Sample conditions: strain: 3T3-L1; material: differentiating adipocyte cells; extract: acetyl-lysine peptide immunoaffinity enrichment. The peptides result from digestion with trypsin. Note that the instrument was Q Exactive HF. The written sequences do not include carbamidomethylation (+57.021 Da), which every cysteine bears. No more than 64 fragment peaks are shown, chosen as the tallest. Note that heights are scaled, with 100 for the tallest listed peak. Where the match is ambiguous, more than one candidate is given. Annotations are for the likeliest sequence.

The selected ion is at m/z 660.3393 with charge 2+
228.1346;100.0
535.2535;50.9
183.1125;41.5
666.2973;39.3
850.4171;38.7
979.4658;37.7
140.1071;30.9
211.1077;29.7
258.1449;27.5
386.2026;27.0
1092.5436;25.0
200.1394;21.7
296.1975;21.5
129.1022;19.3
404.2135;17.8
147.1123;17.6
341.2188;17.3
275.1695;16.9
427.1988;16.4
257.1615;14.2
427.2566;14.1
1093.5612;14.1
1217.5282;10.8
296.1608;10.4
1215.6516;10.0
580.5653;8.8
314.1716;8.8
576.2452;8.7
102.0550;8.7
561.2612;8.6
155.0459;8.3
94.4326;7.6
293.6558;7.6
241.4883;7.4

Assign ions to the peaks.
immonium E = 102.06 | y1-H2O = 129.10 | y1 = 147.11 | a2 = 200.14 | b2-NH3 = 211.11 | b2 = 228.13 | y2-H2O = 257.16 | y2-NH3 = 258.14 | y2 = 275.17 | int. EK(+56.03)-H2O = 296.16 | int. EK(+56.03) = 314.17 | b3 = 341.22 | y3-H2O = 386.20 | y3 = 404.21 | int. LEK(+56.03) = 427.26 | y4 = 535.25 | y5 = 666.30 | y6 = 850.42 | y7 = 979.47 | y8 = 1092.54

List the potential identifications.
1. LNLEK(+56.03)MMEQK [90%]

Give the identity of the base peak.
At m/z 228.1346 the ion is b2, which denotes the first 2 residues (LN), charge 1+.

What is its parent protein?
Dihydrolipoyl dehydrogenase, mitochondrial (Dld, O08749), residues 118 to 127.

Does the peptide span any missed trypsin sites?
No, none.

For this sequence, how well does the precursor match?
Taking 660.3385 as the calculated m/z, the error equals +1.2 ppm.